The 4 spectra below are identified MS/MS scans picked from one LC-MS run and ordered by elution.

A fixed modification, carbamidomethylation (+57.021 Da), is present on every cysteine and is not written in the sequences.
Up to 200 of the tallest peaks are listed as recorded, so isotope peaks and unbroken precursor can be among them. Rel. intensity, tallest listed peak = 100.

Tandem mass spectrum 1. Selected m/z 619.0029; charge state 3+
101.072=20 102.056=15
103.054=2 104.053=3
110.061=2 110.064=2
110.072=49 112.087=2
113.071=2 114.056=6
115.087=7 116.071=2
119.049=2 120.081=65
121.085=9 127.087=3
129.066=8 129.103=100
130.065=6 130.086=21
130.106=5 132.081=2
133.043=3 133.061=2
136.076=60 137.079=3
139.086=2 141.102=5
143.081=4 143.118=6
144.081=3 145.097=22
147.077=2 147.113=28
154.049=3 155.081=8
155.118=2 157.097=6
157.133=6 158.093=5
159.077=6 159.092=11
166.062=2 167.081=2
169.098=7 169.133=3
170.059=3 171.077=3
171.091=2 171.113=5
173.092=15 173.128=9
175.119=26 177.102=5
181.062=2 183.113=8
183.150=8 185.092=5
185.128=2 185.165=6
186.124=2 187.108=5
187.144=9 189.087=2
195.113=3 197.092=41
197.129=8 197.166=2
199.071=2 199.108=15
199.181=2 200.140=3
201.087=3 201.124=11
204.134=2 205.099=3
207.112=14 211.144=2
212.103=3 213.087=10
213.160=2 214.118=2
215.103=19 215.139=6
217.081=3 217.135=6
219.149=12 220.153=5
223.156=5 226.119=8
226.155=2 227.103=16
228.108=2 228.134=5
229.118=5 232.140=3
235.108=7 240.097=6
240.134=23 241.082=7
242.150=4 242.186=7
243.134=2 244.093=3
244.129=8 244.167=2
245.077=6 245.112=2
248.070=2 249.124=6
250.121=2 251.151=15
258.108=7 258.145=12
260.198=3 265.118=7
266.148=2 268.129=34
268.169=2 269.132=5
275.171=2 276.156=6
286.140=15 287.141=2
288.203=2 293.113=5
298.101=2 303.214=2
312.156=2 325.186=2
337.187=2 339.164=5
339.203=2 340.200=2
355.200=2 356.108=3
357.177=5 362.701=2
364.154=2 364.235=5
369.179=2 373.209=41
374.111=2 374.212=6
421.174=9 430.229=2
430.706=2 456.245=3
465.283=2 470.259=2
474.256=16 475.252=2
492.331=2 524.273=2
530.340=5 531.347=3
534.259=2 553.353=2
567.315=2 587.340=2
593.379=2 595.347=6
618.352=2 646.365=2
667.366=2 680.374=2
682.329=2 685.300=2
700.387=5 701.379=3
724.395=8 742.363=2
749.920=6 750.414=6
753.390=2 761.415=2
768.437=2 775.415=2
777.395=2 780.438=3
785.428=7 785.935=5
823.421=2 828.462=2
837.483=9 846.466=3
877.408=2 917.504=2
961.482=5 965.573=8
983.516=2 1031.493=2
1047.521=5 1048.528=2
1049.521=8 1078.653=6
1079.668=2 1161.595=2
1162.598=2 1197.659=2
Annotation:
  147.113 y1
  276.156 y2
  373.209 y3
  187.108 y3^2+
  474.256 y4
  587.340 y5
  724.395 y6
  362.701 y6^2+
  837.483 y7
  965.573 y8
  1078.653 y9
  749.920 y12^2+
  785.428 y13^2+
  114.056 b1
  215.103 b2
  286.140 b3
  357.177 b4
  129.103 y1-18
  130.086 y1-17
  355.200 y3-18
  456.245 y4-18
  229.118 y4-17^2+
  595.347 y10-17^2+
  197.092 b2-18
  268.129 b3-18
  339.164 b4-18
  258.145 a3
  226.119 int(TAA-18)
  244.129 int(TAA)
  364.154 int(AYE)
  364.235 int(LHI)
  421.174 int(YEQ)
  465.283 int(LHIT)
  492.331 int(LKLH)
  534.259 int(YEQL)
  101.072 immonium Q
  102.056 immonium E
  110.072 immonium H
  136.076 immonium Y
  130.106 y1-18 iso1
  137.079 immonium Y iso1
  269.132 b3-18 iso1
  287.141 b3 iso1
  374.212 y3 iso1
  785.935 y13^2+ iso1
Peptide call: [Acetyl]-ATAAYEQLKLHITPEK
Estimated confidence: firm
Monoisotopic mass: 1853.9887 Da | Error: -1.0 ppm | Protein's organism: Homo sapiens | Residues the ladder does not order: Y5-Q7

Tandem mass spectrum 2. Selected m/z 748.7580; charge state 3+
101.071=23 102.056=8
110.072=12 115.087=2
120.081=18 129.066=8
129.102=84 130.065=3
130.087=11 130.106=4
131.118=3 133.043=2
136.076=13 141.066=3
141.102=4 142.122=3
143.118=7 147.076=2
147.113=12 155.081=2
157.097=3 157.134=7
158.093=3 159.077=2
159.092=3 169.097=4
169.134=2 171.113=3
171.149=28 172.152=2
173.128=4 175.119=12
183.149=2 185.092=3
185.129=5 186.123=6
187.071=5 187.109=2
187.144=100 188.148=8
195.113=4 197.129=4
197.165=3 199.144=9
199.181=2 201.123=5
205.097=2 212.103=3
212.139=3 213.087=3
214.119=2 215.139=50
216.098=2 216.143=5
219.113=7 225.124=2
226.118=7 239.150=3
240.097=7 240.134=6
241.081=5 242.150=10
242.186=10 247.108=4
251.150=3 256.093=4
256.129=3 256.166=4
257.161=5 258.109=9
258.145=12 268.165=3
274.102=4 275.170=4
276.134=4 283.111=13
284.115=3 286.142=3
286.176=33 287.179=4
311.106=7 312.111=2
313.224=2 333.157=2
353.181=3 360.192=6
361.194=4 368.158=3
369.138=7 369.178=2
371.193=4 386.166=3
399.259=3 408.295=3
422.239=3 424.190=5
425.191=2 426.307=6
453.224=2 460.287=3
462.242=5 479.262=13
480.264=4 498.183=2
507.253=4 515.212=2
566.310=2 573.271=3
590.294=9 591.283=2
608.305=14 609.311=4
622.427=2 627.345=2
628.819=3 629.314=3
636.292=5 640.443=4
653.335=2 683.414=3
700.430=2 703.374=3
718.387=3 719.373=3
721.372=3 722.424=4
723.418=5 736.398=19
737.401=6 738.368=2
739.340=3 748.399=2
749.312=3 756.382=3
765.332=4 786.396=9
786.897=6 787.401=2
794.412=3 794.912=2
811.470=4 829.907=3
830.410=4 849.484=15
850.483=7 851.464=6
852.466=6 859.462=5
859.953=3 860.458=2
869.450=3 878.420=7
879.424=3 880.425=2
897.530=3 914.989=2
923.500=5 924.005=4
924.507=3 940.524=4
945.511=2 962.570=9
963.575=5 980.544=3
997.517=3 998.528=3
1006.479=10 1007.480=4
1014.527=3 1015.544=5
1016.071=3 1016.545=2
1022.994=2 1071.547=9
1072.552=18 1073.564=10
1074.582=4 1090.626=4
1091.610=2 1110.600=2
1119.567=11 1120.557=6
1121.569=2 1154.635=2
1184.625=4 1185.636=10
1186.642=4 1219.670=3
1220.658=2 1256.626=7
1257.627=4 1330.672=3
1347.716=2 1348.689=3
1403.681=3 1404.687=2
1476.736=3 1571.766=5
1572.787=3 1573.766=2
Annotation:
  147.113 y1
  275.170 y2
  422.239 y3
  479.262 y4
  240.134 y4^2+
  608.305 y5
  736.398 y6
  849.484 y7
  962.570 y8
  1090.626 y9
  1219.670 y10
  1347.716 y11
  859.462 y14^2+
  923.500 y15^2+
  215.139 b2
  286.176 b3
  399.259 b4
  640.443 b6
  897.530 b8
  1154.635 b10
  129.102 y1-18
  130.087 y1-17
  257.161 y2-18
  258.145 y2-17
  590.294 y5-18
  591.283 y5-17
  718.387 y6-18
  719.373 y6-17
  360.192 y6-17^2+
  794.412 y13-17^2+
  914.989 y15-17^2+
  197.129 b2-18
  268.165 b3-18
  622.427 b6-18
  187.144 a2
  313.224 int(ALK)
  333.157 int(GFQ)
  353.181 int(LQE-18)
  368.158 int(QEQ-18)
  371.193 int(LQE)
  386.166 int(QEQ)
  426.307 int(LALK)
  515.212 int(QEQE)
  101.071 immonium Q
  102.056 immonium E
  120.081 immonium F
  130.106 y1-18 iso1
  188.148 a2 iso1
  216.143 b2 iso1
  287.179 b3 iso1
  480.264 y4 iso1
  609.311 y5 iso1
  737.401 y6 iso1
  794.912 y13-17^2+ iso1
  850.483 y7 iso1
  924.005 y15^2+ iso1
  924.507 y15^2+ iso2
  963.575 y8 iso1
Peptide call: TLALKLQEQEQLLKEGFQK
Estimated confidence: firm
Monoisotopic mass: 2243.2525 Da | Error: -0.2 ppm | Protein's organism: Homo sapiens | Residues the ladder does not order: T1-L2, Q7-E8

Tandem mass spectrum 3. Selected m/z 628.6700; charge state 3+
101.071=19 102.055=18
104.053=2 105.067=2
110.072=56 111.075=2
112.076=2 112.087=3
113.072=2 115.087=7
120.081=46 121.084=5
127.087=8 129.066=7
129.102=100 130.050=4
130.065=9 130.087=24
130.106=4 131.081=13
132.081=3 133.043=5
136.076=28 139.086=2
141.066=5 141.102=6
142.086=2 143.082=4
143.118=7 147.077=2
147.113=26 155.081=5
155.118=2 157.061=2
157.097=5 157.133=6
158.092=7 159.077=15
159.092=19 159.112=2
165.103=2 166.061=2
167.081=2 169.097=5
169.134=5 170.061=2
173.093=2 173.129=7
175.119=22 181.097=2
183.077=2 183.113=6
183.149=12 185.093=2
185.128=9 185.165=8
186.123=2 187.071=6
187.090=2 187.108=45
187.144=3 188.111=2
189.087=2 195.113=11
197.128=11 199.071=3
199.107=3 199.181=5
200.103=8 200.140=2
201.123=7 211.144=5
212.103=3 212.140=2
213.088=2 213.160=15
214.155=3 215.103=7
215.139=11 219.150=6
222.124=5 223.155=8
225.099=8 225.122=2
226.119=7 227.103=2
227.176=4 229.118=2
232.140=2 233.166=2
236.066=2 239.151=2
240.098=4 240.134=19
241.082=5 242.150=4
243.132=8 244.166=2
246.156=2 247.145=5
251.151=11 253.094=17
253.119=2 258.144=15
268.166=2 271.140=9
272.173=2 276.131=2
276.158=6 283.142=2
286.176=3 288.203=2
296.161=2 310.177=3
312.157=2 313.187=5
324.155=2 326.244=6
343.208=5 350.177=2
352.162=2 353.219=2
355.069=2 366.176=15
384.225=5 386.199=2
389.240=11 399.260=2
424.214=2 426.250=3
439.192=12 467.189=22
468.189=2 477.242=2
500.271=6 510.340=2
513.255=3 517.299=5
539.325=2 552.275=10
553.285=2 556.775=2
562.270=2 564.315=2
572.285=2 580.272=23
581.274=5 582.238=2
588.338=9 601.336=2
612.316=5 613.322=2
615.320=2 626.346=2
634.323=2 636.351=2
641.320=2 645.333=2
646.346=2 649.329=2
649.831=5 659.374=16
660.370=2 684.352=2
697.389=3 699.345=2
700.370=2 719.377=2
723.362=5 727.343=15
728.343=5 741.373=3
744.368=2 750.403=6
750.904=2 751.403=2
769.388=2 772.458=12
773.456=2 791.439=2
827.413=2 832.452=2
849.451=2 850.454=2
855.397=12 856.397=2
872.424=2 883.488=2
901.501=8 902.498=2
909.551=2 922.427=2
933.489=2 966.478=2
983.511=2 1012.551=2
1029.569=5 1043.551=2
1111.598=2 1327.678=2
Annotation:
  147.113 y1
  276.158 y2
  389.240 y3
  517.299 y4
  588.338 y5
  659.374 y6
  772.458 y7
  901.501 y8
  215.103 b2
  467.189 b4
  580.272 b5
  727.343 b6
  855.397 b7
  556.775 b9^2+
  684.352 b12^2+
  129.102 y1-18
  130.087 y1-17
  258.144 y2-18
  500.271 y4-17
  883.488 y8-18
  966.478 b8-17
  187.108 a2
  439.192 a4
  552.275 a5
  699.345 a6
  271.140 int(AAQ)
  313.187 int(AQL)
  352.162 int(VDH)
  366.176 int(DHL)
  384.225 int(LAAQ)
  101.071 immonium Q
  102.055 immonium E
  110.072 immonium H
  120.081 immonium F
  111.075 immonium H iso1
  121.084 immonium F iso1
  188.111 a2 iso1
  468.189 b4 iso1
  581.274 b5 iso1
  728.343 b6 iso1
  773.456 y7 iso1
  856.397 b7 iso1
  902.498 y8 iso1
Peptide call: DVDHLFQKELAAQLEK
Estimated confidence: firm
Monoisotopic mass: 1882.9789 Da | Error: +4.9 ppm | Protein's organism: Homo sapiens | Residues the ladder does not order: D1-V2, D3-H4

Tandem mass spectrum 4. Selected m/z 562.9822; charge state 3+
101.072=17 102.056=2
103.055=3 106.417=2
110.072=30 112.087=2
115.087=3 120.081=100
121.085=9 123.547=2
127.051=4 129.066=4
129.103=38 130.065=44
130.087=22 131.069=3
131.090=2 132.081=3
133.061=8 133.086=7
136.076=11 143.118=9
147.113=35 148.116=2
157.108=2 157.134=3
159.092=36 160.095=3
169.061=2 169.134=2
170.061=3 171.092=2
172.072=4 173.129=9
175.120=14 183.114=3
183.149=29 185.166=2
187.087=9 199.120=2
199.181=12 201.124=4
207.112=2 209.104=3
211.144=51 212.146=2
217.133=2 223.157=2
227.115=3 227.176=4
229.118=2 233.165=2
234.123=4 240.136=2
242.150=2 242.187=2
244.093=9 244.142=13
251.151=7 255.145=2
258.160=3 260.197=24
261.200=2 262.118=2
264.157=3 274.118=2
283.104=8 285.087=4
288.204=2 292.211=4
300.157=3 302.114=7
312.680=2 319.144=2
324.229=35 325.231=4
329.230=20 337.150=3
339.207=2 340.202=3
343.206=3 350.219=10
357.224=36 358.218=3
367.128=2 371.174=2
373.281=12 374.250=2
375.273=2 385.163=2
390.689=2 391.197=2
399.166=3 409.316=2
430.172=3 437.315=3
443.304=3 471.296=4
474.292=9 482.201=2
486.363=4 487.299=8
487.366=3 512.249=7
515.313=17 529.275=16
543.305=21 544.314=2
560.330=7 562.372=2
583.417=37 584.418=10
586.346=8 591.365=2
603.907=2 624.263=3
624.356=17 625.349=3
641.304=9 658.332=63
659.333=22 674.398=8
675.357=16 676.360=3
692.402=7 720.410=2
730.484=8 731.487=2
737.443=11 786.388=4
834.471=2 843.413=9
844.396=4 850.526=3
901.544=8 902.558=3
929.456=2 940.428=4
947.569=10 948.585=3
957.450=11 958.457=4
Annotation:
  147.113 y1
  260.197 y2
  373.281 y3
  486.363 y4
  583.417 y5
  292.211 y5^2+
  730.484 y6
  901.544 y8
  515.313 y9^2+
  244.142 b2
  357.224 b3
  543.305 b4
  658.332 b5
  786.388 b6
  843.413 b7
  957.450 b8
  129.103 y1-18
  130.087 y1-17
  242.187 y2-18
  227.115 b2-17
  340.202 b3-17
  641.304 b5-17
  940.428 b8-17
  329.230 a3
  929.456 a8
  172.072 int(GN)
  173.129 int(SL-28)
  183.114 int(SL-18)
  183.149 int(PL-28)
  199.181 int(LI-28)
  201.124 int(SL)
  211.144 int(PL)
  227.176 int(LI)
  234.123 int(NF-28)
  244.093 int(DQ)
  262.118 int(NF)
  274.118 int(WD-28)
  302.114 int(WD)
  324.229 int(PLI)
  430.172 int(WDQ)
  437.315 int(PLII)
  471.296 int(FPLI)
  101.072 immonium Q
  112.087 immonium R-17
  120.081 immonium F
  159.092 immonium W
  121.085 immonium F iso1
  131.090 y1-17 iso1
  148.116 y1 iso1
  160.095 immonium W iso1
  212.146 int(PL) iso1
  261.200 y2 iso1
  325.231 int(PLI) iso1
  487.366 y4 iso1
  584.418 y5 iso1
  659.333 b5 iso1
  731.487 y6 iso1
  958.457 b8 iso1
Peptide call: RSLWDQGNFPLIIK
Estimated confidence: firm
Monoisotopic mass: 1685.9253 Da | Error: -0.3 ppm | Protein's organism: Homo sapiens | Residues the ladder does not order: R1-S2

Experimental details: The material is from Homo sapiens. The sample: material: peripheral blood mononuclear cells; treatment: inflammatory stimulation; extract: cytoplasmic protein fraction; method: Q Exactive, shotgun LC-MS/MS. Digest: trypsin. The fragments were produced by HCD.